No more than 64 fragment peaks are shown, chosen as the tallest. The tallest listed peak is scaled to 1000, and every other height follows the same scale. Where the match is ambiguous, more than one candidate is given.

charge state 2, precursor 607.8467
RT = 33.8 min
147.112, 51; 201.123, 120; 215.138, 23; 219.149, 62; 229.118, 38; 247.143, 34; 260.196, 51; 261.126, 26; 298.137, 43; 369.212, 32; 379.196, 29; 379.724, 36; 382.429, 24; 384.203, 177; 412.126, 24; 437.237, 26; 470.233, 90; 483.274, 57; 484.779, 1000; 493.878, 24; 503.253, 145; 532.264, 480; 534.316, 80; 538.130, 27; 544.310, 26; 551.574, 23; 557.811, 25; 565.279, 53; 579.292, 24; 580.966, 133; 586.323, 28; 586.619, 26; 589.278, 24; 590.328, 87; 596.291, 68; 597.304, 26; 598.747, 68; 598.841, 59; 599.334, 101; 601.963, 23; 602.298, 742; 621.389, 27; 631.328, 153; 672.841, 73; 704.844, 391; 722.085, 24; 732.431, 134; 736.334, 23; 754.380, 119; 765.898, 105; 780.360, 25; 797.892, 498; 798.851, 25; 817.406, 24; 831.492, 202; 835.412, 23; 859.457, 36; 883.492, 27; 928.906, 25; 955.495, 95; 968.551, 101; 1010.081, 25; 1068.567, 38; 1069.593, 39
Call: FVHVNTSAVLK
Reliability: 99%
Modifications: none
Bonds covered: 7 of 10
Neutral mass: 1213.679 Da
Order not shown by the fragments: T6-V9
Assignments:
- y1+, 147.112
- y2+, 260.196
- y7+, 732.431
- y8+, 831.492
- y9+, 968.551
- y9++, 484.779
- y10++, 534.316
- b2+, 247.143
- b3+, 384.203
- b4+, 483.274
- b5+, 597.304
- b9+, 955.495
- b10+, 1068.567
- a2+, 219.149
- precursor-H2O++, 598.841
- precursor-NH3++, 599.334

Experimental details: Conditions of this sample: run type: standard. Dissociation method: HCD. The sample consists of synthetic peptides.